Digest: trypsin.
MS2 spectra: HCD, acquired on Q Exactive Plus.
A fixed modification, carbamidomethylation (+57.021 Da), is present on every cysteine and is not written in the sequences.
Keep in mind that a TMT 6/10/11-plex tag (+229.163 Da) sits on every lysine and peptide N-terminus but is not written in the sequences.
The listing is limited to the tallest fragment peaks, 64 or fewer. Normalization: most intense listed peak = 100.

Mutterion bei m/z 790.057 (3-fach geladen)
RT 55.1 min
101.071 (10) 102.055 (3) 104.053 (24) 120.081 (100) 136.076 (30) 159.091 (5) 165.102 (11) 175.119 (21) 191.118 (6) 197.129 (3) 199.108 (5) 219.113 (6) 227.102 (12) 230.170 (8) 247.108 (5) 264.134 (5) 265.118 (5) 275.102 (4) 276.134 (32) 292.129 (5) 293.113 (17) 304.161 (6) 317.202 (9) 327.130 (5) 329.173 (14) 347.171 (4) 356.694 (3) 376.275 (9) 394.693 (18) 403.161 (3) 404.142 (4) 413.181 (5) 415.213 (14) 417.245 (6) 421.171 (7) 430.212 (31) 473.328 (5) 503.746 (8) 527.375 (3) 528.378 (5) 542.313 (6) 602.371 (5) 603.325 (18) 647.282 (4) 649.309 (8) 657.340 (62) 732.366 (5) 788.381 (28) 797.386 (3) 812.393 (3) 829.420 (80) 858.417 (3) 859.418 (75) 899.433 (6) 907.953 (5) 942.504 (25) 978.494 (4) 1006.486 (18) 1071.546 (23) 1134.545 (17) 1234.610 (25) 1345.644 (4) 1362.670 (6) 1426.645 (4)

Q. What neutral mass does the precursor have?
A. A neutral mass of 2367.149 Da follows from (m/z − 1.00728) × 3.

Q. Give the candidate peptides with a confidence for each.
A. SPQDMAFQYELPEWLER
Match confidence: 0.99

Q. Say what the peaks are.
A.
| m/z | ion |
|---|---|
| 120.08 | Imm-F |
| 829.42 | y6 |
| 859.42 | b6 |
| 657.34 | b4 |
| 276.13 | internal FQ |
| 136.08 | Imm-Y |
| 788.38 | b5 |
| 1234.61 | y9 |
| 942.50 | y7 |
| 104.05 | Imm-M |
| 1071.55 | y8 |
| 175.12 | y1 |
| 603.33 | y4 |
| 1006.49 | b7 |
| 293.11 | internal YE |
| 1134.55 | b8 |
| 415.21 | y6^2 |
| 227.10 | internal PE |
| 101.07 | Imm-Q |
| 317.20 | b1 |
| 230.17 | whole tag |
| 421.17 | internal QYE |
| 304.16 | y2 |
| 191.12 | internal AF-28 |
| 417.25 | y3 |
| 542.31 | b3 |
| 1362.67 | y10 |
| 219.11 | internal AF |
| 199.11 | internal PE-28 |
| 159.09 | Imm-W |
| 292.13 | internal QY |
| 732.37 | y5 |
| 265.12 | internal YE-28 |
| 413.18 | internal PEW |
| 264.13 | internal QY-28 |
| 347.17 | internal AFQ |
| 1345.64 | y10-17 |
| 275.10 | internal YE-18 |
| 978.49 | a7 |
| 1426.65 | b10 |
| 403.16 | internal QYE-18 |
| 102.06 | Imm-E |
| 812.39 | y6-17 |

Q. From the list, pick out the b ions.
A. b1, b3, b4, b5, b6, b7, b8 and b10.

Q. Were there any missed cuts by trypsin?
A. None.

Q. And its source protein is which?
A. Hydrogenase (DQK91_21740, A0A6P1ZBM7), residues 155 to 171.

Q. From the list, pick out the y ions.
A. y1, y2, y3, y4, y5, y6, y7, y8, y9 and y10.